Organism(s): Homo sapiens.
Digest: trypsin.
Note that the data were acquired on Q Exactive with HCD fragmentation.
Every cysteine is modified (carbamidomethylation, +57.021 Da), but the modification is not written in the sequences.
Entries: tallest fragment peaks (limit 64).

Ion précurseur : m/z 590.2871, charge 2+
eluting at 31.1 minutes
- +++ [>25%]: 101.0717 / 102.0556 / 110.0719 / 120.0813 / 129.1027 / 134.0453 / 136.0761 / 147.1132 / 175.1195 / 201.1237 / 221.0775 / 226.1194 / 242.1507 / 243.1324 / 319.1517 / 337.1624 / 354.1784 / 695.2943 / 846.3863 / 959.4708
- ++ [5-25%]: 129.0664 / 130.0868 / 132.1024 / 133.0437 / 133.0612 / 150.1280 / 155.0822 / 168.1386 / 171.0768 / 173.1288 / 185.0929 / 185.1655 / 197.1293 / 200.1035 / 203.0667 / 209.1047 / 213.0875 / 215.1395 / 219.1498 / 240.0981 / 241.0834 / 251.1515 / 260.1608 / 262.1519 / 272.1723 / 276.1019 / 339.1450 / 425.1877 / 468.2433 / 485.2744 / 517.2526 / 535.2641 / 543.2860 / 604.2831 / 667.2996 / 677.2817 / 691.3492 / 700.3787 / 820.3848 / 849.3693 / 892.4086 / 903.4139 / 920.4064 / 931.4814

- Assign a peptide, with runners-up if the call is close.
  1. HAQPTCPGAQL: very high

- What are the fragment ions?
  132.1024 -> y1, 260.1608 -> y2, 485.2744 -> y5, 209.1047 -> b2, 337.1624 -> b3, 535.2641 -> b5, 695.2943 -> b6, 849.3693 -> b8, 425.1877 -> b8^2, 920.4064 -> b9, 242.1507 -> y2-18, 243.1324 -> y2-17, 468.2433 -> y5-17, 319.1517 -> b3-18, 517.2526 -> b5-18, 677.2817 -> b6-18, 339.1450 -> b6-18^2, 667.2996 -> a6, 892.4086 -> a9, 226.1194 -> PGA internal, 354.1784 -> PGAQ internal, 101.0717 -> imm. Q, 110.0719 -> imm. H, 133.0437 -> imm. C(cam)

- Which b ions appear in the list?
  b2, b3, b5, b6, b8 and b9.